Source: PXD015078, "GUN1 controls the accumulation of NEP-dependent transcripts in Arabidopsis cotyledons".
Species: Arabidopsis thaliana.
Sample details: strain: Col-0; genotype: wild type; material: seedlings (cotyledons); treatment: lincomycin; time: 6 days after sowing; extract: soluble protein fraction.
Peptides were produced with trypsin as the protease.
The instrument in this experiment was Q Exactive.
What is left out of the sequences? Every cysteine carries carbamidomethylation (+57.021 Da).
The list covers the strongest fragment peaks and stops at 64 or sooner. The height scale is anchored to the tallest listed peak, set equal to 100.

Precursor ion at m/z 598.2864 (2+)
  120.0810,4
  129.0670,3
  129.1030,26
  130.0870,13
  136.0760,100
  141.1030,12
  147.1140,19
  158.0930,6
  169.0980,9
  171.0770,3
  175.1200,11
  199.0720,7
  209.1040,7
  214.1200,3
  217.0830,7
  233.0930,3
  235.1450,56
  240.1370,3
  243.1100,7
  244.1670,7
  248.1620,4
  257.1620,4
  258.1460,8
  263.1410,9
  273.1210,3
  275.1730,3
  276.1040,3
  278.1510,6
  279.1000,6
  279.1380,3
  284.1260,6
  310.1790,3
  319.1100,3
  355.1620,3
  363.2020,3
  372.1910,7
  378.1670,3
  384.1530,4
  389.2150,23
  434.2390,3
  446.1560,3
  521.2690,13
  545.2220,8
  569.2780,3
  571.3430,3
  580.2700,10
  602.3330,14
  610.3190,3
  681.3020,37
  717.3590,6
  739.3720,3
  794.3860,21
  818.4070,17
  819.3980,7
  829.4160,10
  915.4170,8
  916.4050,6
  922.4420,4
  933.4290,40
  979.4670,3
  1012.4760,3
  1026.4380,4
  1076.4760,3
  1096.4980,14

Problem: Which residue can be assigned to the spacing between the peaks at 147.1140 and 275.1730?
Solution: It works out to 128.0590, which fits glutamine (Q) (residue mass 128.0586).

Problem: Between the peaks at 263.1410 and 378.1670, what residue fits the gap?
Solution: The difference is 115.0260, which corresponds to aspartate (D), residue mass 115.0269.

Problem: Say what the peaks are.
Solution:
- 147.1140: y1
- 275.1730: y2
- 389.2150: y3
- 602.3330: y5
- 717.3590: y6
- 818.4070: y7
- 933.4290: y8
- 1096.4980: y9
- 263.1410: b2
- 378.1670: b3
- 129.1030: y1-18
- 130.0870: y1-17
- 257.1620: y2-18
- 258.1460: y2-17
- 372.1910: y3-17
- 915.4170: y8-18
- 916.4050: y8-17
- 235.1450: a2
- 199.0720: int(DT-18)
- 214.1200: int(NV)
- 217.0830: int(DT)
- 243.1100: int(NQ)
- 279.1000: int(YD)
- 446.1560: int(DTDN)
- 136.0760: imm. Y

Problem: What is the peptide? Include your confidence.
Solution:
- VYDTDNVNQK | 0.99

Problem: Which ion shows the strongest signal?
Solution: What appears at m/z 136.0760 is imm. Y, namely the immonium ion of tyrosine.

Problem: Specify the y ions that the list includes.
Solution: y1, y2, y3, y5, y6, y7, y8 and y9.